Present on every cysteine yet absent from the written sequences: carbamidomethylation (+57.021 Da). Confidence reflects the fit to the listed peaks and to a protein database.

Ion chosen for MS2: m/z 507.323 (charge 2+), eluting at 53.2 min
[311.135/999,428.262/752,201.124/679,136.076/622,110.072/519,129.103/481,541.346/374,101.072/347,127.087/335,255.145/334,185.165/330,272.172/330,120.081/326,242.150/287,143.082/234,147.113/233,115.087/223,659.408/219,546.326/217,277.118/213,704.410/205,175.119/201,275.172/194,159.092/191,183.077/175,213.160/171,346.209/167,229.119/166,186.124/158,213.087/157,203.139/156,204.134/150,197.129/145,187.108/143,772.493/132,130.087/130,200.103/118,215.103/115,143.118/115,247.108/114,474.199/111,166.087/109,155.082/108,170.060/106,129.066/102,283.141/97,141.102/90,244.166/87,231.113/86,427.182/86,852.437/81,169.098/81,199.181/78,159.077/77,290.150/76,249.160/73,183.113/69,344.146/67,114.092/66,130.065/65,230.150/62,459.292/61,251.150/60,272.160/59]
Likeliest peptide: AAVLLSLAAGK
Conf.: firm, 99%
Other candidates: -
PTMs: none | Monoisotopic mass: 1012.6281 Da | Share of listed intensity explained: 24% | Bonds covered: 9 of 10 | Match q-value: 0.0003 | Species: Equus caballus | Residues whose order the peaks leave open: none
Annotated peaks:
[311.135/999 <none>,428.262/752 <none>,201.124/679 <none>,136.076/622 <none>,110.072/519 <none>,129.103/481 <y(1)-H2O+>,541.346/374 <none>,101.072/347 <none>,127.087/335 <none>,255.145/334 <none>,185.165/330 <none>,272.172/330 <none>,120.081/326 <none>,242.150/287 <b(3)+>,143.082/234 <b(2)+>,147.113/233 <y(1)+>,115.087/223 <a(2)+>,659.408/219 <y(7)+>,546.326/217 <y(6)+>,277.118/213 <none>,704.410/205 <none>,175.119/201 <none>,275.172/194 <y(3)+>,159.092/191 <none>,183.077/175 <none>,213.160/171 <none>,346.209/167 <y(4)+>,229.119/166 <none>,186.124/158 <y(2)-H2O+>,213.087/157 <none>,203.139/156 <none>,204.134/150 <y(2)+>,197.129/145 <none>,187.108/143 <y(2)-NH3+>,772.493/132 <y(8)+>,130.087/130 <y(1)-NH3+>,200.103/118 <none>,215.103/115 <none>,143.118/115 <none>,247.108/114 <none>,474.199/111 <none>,166.087/109 <none>,155.082/108 <none>,170.060/106 <none>,129.066/102 <none>,283.141/97 <none>,141.102/90 <none>,244.166/87 <none>,231.113/86 <none>,427.182/86 <none>,852.437/81 <none>,169.098/81 <none>,199.181/78 <none>,159.077/77 <none>,290.150/76 <none>,249.160/73 <none>,183.113/69 <none>,344.146/67 <none>,114.092/66 <none>,130.065/65 <none>,230.150/62 <y(5)++>,459.292/61 <y(5)+>,251.150/60 <none>,272.160/59 <none>]

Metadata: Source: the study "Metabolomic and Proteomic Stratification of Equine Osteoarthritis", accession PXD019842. Organism: Equus caballus. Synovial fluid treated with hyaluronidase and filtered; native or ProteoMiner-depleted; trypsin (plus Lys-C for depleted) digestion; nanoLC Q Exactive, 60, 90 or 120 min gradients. Proteolysis was carried out with trypsin. These spectra were measured on Q Exactive.